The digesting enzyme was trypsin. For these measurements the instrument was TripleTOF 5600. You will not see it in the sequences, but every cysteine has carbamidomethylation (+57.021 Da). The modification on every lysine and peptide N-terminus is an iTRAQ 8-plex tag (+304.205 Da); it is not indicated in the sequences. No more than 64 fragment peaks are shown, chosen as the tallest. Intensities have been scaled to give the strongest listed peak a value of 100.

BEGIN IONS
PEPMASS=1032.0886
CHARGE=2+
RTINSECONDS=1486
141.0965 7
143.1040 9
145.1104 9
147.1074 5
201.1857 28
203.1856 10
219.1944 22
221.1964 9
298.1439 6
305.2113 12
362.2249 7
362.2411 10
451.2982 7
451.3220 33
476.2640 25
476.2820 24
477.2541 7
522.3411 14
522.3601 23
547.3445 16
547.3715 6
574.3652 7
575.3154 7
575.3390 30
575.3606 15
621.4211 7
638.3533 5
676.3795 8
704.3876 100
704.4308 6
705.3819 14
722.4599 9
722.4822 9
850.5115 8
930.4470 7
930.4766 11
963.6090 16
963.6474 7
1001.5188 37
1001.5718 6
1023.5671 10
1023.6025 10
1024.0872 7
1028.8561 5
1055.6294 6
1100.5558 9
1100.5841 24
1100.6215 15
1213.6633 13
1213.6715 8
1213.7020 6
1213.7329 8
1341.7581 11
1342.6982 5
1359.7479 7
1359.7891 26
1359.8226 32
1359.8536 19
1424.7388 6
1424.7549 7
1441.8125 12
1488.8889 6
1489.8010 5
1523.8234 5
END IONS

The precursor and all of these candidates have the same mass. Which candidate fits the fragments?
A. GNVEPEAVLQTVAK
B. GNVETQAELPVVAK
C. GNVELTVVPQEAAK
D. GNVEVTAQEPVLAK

Candidate A.

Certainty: secure, 99%
Marked peaks:
* 298.1439 = internal PEA
* 305.2113 = intact tag
* 362.2411 = b1
* 451.3220 = y1
* 476.2820 = b2
* 522.3601 = y2
* 547.3445 = a3
* 575.3390 = b3
* 621.4211 = y3
* 638.3533 = internal PEAVLQ
* 704.3876 = b4
* 705.3819 = b4 13C
* 722.4822 = y4
* 850.5115 = y5
* 930.4766 = b6
* 963.6090 = y6
* 1001.5188 = b7
* 1023.6025 = precursor-NH3++
* 1024.0872 = precursor-NH3++ 13C
* 1100.5841 = b8
* 1213.6715 = b9
* 1341.7581 = b10
* 1359.8226 = y10
* 1424.7549 = b11-H2O
* 1488.8889 = y11
* 1523.8234 = b12-H2O